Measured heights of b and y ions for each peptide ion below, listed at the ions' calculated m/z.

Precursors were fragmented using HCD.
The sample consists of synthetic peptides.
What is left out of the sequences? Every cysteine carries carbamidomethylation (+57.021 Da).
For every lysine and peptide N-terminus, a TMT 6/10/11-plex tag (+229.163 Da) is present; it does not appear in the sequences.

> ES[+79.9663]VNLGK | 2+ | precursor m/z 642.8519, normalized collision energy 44
359.213 94 b1+
376.276 45 y1+
433.297 100 y2+
526.211 4 b2+
546.381 40 y3+
660.424 33 y4+
739.323 5 b4+
759.493 16 y5+
852.407 1 b5+

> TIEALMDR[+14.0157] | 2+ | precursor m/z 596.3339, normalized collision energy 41
189.135 100 y1+
304.162 4 y2+
331.218 22 b1+
435.202 2 y3+
444.302 9 b2+
548.286 3 y4+
573.345 27 b3+
619.323 14 y5+
644.382 36 b4+
748.366 7 y6+
757.466 18 b5+
861.450 8 y7+
888.506 2 b6+
1003.533 7 b7+

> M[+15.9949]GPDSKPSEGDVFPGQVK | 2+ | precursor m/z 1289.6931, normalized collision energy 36
376.276 44 y1+
377.206 5 b1+
434.227 2 b2+
475.344 20 y2+
603.403 5 y3+
646.307 11 b4+
660.424 5 y4+
757.477 100 y5+
788.390 5 b11++
837.924 3 b12++
904.545 24 y6+
911.458 4 b13++
923.527 9 y13++
967.043 27 y14++
1003.614 25 y7+
1073.083 5 y16++
1090.597 11 b6+
1101.594 13 y17++
1118.641 3 y8+
1175.662 12 y9+
1304.705 4 y10+
1391.737 2 y11+
1488.790 25 y12+
1575.772 4 b11+
1933.079 3 y14+

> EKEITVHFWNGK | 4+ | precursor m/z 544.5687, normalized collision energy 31
367.213 3 y4++
376.276 5 y1+
423.260 8 b3++
432.596 57 b7+++
433.297 30 y2+
440.748 5 y5++
479.802 5 b4++
481.618 24 b8+++
509.277 3 y6++
530.326 32 b5++
543.645 11 b9+++
547.340 70 y3+
579.860 100 b6++
581.659 16 b10+++
648.390 68 b7++
721.924 14 b8++
733.419 49 y4+
880.488 11 y5+
1158.714 8 b6+

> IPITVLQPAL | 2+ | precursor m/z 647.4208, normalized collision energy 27
203.139 5 y2+
300.192 100 y3+
343.254 7 b1+
428.250 4 y4+
553.391 3 b3+
654.439 12 b4+
753.507 36 b5+
866.591 22 b6+
994.650 96 b7+

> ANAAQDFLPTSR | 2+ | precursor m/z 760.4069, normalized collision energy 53
175.119 68 y1+
262.151 19 y2+
301.207 75 b1+
363.199 4 y3+
415.250 100 b2+
460.251 23 y4+
486.287 87 b3+
557.324 43 b4+
573.336 5 y5+
685.383 13 b5+
720.404 14 y6+
800.410 46 b6+
835.431 2 y7+
947.478 2 b7+

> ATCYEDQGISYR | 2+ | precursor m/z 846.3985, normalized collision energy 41
175.119 100 y1+
301.207 56 b1+
338.182 19 y2+
402.255 27 b2+
425.214 14 y3+
538.298 8 y4+
562.286 58 b3+
595.320 11 y5+
723.378 88 y6+
725.349 34 b4+
838.405 17 y7+
854.392 25 b5+
967.448 7 y8+
969.419 46 b6+
1097.477 12 b7+
1130.511 7 y9+
1154.499 21 b8+
1290.542 6 y10+

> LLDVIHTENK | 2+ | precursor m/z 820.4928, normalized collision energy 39
343.254 32 b1+
376.276 16 y1+
429.238 3 y5++
456.338 15 b2+
485.780 1 y6++
490.319 19 y2+
571.365 100 b3+
619.361 17 y3+
649.369 2 y9++
670.434 49 b4+
720.409 30 y4+
783.518 34 b5+
857.468 38 y5+
920.577 11 b6+
970.552 15 y6+
1021.624 2 b7+
1069.620 11 y7+
1150.667 3 b8+
1184.647 7 y8+
1264.710 2 b9+
1297.731 7 y9+

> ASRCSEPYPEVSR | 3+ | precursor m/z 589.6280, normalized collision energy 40
175.119 76 y1+
262.151 10 y2+
272.674 17 b3++
294.161 10 y5++
301.207 8 b1+
352.689 5 b4++
361.219 36 y3+
375.693 1 y6++
388.239 9 b2+
396.205 10 b5++
424.219 3 y7++
460.727 51 b6++
490.262 11 y4+
509.253 41 b7++
544.340 6 b3+
587.315 89 y5+
590.785 59 b8++
639.311 7 b9++
703.832 52 b10++
733.838 3 y12++
750.378 19 y6+
753.366 6 b11++
791.403 3 b5+
796.882 10 b12++
847.431 100 y7+
920.446 13 b6+
976.473 6 y8+
1017.498 2 b7+
1063.505 11 y9+
1180.562 8 b8+
1223.536 10 y10+
1379.637 1 y11+
1406.657 3 b10+

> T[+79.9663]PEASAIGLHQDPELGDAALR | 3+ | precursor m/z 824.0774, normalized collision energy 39
175.119 34 y1+
288.203 3 y2+
359.240 3 y3+
411.184 37 b1+
430.277 67 y4+
602.326 10 y6+
637.280 7 b3+
643.821 7 b10++
661.328 5 y12++
708.317 6 b4+
715.410 20 y7+
844.452 4 y8+
866.386 8 b6+
941.505 100 y9+
1036.491 8 b8+
1056.532 10 y10+
1149.575 5 b9+
1184.591 6 y11+
1491.755 8 y14+

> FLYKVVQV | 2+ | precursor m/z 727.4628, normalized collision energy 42
246.145 5 y2+
377.239 83 b1+
490.323 57 b2+
505.826 100 b4++
555.360 74 b5++
604.894 29 b6++
653.386 44 b3+
668.923 13 b7++
801.540 9 y5+
964.603 10 y6+
1010.644 6 b4+
1077.687 5 y7+

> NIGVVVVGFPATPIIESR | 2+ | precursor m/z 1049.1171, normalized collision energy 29
175.119 9 y1+
344.213 40 b1+
391.194 7 y3+
457.297 48 b2+
504.278 4 y4+
514.319 34 b3+
613.387 75 b4+
617.362 1 y5+
712.456 83 b5+
714.414 23 y6+
811.524 82 b6+
815.462 6 y7+
886.499 3 y8+
910.592 71 b7+
967.614 35 b8+
983.552 81 y9+
1114.682 59 b9+
1130.620 22 y10+
1187.642 100 y11+
1282.772 5 b11+
1286.710 72 y12+
1383.820 14 b12+
1385.779 66 y13+
1484.847 55 y14+
1583.916 11 y15+
1593.957 2 b14+
1640.937 47 y16+
1707.041 3 b15+
1754.021 14 y17+
1836.083 4 b16+
1923.115 2 b17+